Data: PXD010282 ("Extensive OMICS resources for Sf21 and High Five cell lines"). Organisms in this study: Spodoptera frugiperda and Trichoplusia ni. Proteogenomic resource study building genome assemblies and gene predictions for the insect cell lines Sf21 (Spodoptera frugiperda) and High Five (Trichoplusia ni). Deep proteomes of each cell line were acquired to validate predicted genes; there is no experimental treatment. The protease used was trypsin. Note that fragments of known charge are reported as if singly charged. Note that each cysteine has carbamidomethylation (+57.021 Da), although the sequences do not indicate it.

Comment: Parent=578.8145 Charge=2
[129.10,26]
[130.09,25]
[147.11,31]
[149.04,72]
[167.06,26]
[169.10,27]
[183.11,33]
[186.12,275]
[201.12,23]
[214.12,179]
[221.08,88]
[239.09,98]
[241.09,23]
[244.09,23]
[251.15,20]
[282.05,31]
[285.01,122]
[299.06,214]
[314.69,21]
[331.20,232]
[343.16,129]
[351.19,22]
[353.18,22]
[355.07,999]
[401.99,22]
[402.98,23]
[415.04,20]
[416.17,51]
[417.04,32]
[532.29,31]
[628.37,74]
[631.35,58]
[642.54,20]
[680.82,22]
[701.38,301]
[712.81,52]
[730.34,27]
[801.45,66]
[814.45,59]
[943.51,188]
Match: NVELPSSVPSK, 99%
Mods: none
Elemental formula: C50H85N13O18
Theoretical neutral mass: 1155.6136 Da
Error: +0.8 ppm
Share of listed intensity explained: 39%
Bond coverage: 5 of 10
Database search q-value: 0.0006
Measured neutral mass: 1155.614 Da
What each peak is: 129.10 (y1-H2O); 130.09 (y1-NH3); 147.11 (y1); 186.12 (a2); 214.12 (b2); 331.20 (y3); 343.16 (b3); 351.19 (y7^2); 701.38 (y7); 814.45 (y8); 943.51 (y9)